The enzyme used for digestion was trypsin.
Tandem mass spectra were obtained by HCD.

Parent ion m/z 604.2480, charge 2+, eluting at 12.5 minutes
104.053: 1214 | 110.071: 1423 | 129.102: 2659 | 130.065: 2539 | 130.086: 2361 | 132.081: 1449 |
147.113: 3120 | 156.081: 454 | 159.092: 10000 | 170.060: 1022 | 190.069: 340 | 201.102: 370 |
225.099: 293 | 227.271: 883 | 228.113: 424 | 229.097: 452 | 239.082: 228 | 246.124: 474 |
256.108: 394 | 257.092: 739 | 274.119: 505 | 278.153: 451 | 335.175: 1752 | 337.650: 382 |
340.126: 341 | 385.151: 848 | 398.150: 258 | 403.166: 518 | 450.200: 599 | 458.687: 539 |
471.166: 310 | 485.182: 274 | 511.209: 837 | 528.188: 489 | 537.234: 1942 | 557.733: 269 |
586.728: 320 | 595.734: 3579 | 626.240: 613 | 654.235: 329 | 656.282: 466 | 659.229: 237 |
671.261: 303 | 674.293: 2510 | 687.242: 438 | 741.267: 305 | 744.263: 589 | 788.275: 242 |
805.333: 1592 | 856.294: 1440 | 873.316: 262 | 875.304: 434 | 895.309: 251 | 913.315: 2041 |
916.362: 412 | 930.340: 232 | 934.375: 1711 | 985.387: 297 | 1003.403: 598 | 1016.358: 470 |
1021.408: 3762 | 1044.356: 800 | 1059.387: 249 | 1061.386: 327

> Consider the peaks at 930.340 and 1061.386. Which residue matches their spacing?
Gap 131.046: methionine (M), residue mass 131.040.

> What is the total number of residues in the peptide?
A total of 10 residues.

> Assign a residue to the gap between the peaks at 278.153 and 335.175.
Observed 57.022, residue mass 57.021, matched to glycine (G).

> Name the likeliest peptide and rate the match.
1) WSEMHSDGMK, 0.99

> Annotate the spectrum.
147.113 -> y1; 278.153 -> y2; 335.175 -> y3; 450.200 -> y4; 537.234 -> y5; 674.293 -> y6; 337.650 -> y6 2+; 805.333 -> y7; 934.375 -> y8; 1021.408 -> y9; 511.209 -> y9 2+; 274.119 -> b2; 671.261 -> b5; 873.316 -> b7; 930.340 -> b8; 1061.386 -> b9; 129.102 -> y1-H2O; 130.086 -> y1-NH3; 656.282 -> y6-H2O; 916.362 -> y8-H2O; 458.687 -> y8-H2O 2+; 1003.403 -> y9-H2O; 256.108 -> b2-H2O; 385.151 -> b3-H2O; 246.124 -> a2; 595.734 -> p-NH3 2+; 225.099 -> int HS; 340.126 -> int HSD; 398.150 -> int EMH; 471.166 -> int MHSD; 485.182 -> int SEMH; 104.053 -> imm. M; 110.071 -> imm. H; 159.092 -> imm. W